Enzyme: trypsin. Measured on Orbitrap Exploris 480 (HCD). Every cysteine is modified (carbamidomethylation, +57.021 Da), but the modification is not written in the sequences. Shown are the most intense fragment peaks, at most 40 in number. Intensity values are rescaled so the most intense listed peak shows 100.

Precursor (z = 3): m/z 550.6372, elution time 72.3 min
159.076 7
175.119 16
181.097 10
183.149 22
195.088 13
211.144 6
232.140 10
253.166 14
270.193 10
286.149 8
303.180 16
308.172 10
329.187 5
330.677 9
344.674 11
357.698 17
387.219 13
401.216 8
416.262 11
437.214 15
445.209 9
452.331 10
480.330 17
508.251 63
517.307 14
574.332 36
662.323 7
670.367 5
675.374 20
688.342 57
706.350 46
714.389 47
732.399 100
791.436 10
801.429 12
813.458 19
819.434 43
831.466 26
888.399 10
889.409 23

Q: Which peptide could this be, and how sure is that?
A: HGIEAPTLVGTGTIAGR, probability 99%

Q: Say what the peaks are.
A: 175.119 is y1, 232.140 is y2, 303.180 is y3, 416.262 is y4, 517.307 is y5, 574.332 is y6, 675.374 is y7, 732.399 is y8, 831.466 is y9, 195.088 is b2, 308.172 is b3, 437.214 is b4, 508.251 is b5, 706.350 is b7, 819.434 is b8, 286.149 is y3-NH3, 329.187 is y7-H2O++, 714.389 is y8-H2O, 357.698 is y8-H2O++, 813.458 is y9-H2O, 688.342 is b7-H2O, 344.674 is b7-H2O++, 801.429 is b8-H2O, 401.216 is b8-H2O++, 791.436 is a8, 159.076 is GT internal

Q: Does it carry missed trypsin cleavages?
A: Count: 0.